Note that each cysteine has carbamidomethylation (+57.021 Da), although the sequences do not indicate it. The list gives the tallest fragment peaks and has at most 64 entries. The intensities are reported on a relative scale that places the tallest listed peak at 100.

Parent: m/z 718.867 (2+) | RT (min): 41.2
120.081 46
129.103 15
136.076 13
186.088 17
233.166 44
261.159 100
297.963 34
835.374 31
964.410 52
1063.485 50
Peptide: LFIVESNSSSSTR(+10) 90%
Modified residues: a heavy SILAC label on R13 | Theoretical neutral mass: 1435.7182 Da | Bonds covered: 4 of 12 | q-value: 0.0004
Fragment assignments: {"Imm-F": 120.081, "a_2": 233.166, "b_2": 261.159, "y_8": 835.374, "y_9": 964.410, "y_10": 1063.485}

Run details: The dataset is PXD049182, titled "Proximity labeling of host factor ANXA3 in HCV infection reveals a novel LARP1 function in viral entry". Conditions of this sample: organism: Homo sapiens; hepatitis C virus; strain: Huh7.5; material: cell lysate streptavidin pull-down; extract: biotinylated proteins, streptavidin enrichment, in-gel trypsin digest. The enzyme used for digestion was trypsin. Spectra were recorded on Q Exactive using HCD fragmentation.